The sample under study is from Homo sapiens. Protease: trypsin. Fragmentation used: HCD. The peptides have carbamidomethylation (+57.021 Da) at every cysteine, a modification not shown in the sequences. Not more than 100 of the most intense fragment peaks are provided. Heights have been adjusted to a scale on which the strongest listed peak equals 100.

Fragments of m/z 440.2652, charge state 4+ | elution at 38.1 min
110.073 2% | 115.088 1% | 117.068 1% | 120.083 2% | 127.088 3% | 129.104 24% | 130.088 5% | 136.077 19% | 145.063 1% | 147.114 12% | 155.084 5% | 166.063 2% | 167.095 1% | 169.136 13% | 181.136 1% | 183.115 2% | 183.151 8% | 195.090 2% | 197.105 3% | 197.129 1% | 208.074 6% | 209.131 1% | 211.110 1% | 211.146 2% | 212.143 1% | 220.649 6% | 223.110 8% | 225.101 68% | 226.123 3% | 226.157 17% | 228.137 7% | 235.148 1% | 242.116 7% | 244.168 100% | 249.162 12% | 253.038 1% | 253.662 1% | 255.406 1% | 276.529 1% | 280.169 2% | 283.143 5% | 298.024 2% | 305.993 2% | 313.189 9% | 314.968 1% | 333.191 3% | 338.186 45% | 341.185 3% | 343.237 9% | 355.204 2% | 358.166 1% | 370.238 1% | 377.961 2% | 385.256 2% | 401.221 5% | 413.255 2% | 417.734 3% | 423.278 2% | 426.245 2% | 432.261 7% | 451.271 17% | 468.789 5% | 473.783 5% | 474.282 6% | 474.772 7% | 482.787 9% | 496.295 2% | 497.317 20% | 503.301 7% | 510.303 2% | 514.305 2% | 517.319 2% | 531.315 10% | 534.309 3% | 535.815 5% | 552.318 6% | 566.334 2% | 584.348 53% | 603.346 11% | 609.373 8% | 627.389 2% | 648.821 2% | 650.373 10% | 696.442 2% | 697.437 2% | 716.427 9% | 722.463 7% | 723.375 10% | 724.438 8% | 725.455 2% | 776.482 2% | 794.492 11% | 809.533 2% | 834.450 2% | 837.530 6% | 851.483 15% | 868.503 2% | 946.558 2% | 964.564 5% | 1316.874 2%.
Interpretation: SHIITGNKIPLSGPVPK
ID confidence: 99%
Close rivals: n/a
Mods: none | Matched intensity: 70% | Source protein: Cell division cycle 7-related protein kinase (CDC7, O00311) | Residues: 228-244 | Organism: Homo sapiens
What each peak is:
immonium H	110.07
int SG-CO	117.07
int GP-CO	127.09
y1-H2O+	129.10
y1-NH3+	130.09
int SG	145.06
y1+	147.11
int GP	155.08
int PV-CO	169.14
int IP-CO	183.15
a2+	197.11
int PV	197.13
int IP	211.15
y4++	220.65
b2+	225.10
y2-H2O+	226.16
int SGP	242.12
y2+	244.17
y5++	249.16
b3+	338.19
int SGPV	341.19
y3+	343.24
int PLSG	355.20
int TGNK	401.22
int GNKI	413.26
b8-NH3++	417.73
a4+	423.28
b8++	426.25
b4+	451.27
b9-H2O++	473.78
b9++	482.79
y5+	497.32
b10++	531.32
b5-H2O+	534.31
b5+	552.32
y6-H2O+	566.33
y6+	584.35
y7+	697.44
y8-H2O+	776.48
y8+	794.49
b8-NH3+	834.45
b8+	851.48
b9-H2O+	946.56
b9+	964.56